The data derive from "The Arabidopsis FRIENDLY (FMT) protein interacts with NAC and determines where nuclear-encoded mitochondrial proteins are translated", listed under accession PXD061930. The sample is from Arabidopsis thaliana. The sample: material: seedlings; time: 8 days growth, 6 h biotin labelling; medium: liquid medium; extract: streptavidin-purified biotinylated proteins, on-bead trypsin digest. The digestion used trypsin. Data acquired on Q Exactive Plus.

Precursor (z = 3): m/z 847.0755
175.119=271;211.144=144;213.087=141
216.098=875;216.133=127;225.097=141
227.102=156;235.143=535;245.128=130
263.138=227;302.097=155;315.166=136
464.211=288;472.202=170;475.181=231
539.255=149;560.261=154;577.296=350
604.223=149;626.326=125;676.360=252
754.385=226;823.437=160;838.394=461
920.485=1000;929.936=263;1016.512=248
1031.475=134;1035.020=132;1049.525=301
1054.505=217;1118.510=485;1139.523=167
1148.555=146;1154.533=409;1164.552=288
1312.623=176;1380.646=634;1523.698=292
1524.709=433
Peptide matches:
- VYSKPQGQQPDFDEPFVLSSDR [0.99]
Theoretical neutral mass: 2538.2027 Da
Error: +0.8 ppm
Intensity explained: 54%
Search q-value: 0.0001
Species: Arabidopsis thaliana
Peaks accounted for:
175.119,y1
464.211,y4
577.296,y5
676.360,y6
823.437,y7
920.485,y8
1049.525,y9
1164.552,y10
1523.698,y13
1031.475,y18++
263.138,b2
1016.512,b9
560.261,y5-NH3
245.128,b2-H2O
235.143,a2
213.087,PD internal
216.133,SK internal
227.102,EP internal
475.181,PDFD internal
539.255,PQGQQ internal
604.223,PDFDE internal
1524.709,y13 isotope